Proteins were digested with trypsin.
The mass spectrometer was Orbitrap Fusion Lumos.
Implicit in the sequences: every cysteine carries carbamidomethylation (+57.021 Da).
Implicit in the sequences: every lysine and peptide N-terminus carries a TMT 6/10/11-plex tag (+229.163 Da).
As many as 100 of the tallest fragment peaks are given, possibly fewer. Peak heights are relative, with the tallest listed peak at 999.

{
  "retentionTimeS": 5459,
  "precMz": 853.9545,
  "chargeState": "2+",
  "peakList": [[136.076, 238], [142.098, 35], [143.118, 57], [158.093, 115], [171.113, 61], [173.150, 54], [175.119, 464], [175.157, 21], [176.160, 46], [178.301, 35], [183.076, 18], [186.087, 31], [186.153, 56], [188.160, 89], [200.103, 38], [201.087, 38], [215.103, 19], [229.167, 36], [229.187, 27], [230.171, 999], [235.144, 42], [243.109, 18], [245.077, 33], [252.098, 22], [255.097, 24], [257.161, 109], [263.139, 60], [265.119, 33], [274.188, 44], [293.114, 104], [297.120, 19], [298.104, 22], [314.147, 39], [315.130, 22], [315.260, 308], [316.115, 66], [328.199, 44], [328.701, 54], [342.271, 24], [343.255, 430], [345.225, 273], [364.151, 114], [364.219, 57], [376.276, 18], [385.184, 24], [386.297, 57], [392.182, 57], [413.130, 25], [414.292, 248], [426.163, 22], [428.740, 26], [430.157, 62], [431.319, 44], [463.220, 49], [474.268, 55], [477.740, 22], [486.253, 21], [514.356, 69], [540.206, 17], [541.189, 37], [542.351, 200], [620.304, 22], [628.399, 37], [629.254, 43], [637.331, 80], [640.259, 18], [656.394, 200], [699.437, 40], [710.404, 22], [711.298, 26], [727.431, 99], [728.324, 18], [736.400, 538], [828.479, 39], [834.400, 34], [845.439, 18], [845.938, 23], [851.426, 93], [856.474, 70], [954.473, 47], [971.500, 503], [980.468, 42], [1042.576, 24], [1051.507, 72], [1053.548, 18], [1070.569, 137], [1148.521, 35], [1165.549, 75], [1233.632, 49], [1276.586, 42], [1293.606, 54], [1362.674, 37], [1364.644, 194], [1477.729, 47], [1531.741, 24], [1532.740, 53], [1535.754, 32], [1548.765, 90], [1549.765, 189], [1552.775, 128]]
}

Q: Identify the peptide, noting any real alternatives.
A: LAQNAEDVYEAVR
Estimated confidence: very high, 99%
Competing matches: none close

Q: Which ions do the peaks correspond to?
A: whole tag at 230.17, y6 at 736.40, b7 at 971.50, y1 at 175.12, b1 at 343.26, a1 at 315.26, y3 at 345.23, b2 at 414.29, immonium Y at 136.08, b4 at 656.39, b3 at 542.35, y12 at 1364.64, b8 at 1070.57, y1-NH3 at 158.09, int YEA at 364.15, y2-NH3 at 257.16, int YE at 293.11, b5 at 727.43, y7 at 851.43, y5 at 637.33, y10 at 1165.55, y9 at 1051.51, b6 at 856.47, a3 at 514.36, int AED at 316.12, int NAED at 430.16, int AV at 171.11, int VY at 263.14, a2 at 386.30, int AV-CO at 143.12, int VYE at 392.18, y4 at 474.27, y11 at 1293.61, b9 at 1233.63, int VYEA at 463.22, b7-NH3 at 954.47, y3-NH3 at 328.20, y2 at 274.19, y8 at 980.47, y11-NH3 at 1276.59, int VY-CO at 235.14, a5 at 699.44, a6 at 828.48, int AQN at 314.15, int AQ at 200.10, int AE at 201.09, a4 at 628.40, b10 at 1362.67, y10-NH3 at 1148.52, y7-NH3 at 834.40, int ED at 245.08, int YE-CO at 265.12, int NA at 186.09, a8 at 1042.58, int AQNA at 385.18, parent-NH3²⁺ 13C at 845.94, int NAE at 315.13, b5-NH3 at 710.40, y5-NH3 at 620.30, int AED-H2O at 298.10, int NAE-H2O at 297.12, int DV at 215.10, b8-NH3 at 1053.55, int QN at 243.11, parent-NH3²⁺ at 845.44, int AE-H2O at 183.08

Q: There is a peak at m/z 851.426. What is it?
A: At m/z 851.426 the ion is y7, which denotes the last 7 residues (DVYEAVR), charge 1+.

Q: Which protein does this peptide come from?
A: Serine protease HTRA2, mitochondrial (Htra2, Q9JIY5), residues 420 to 432.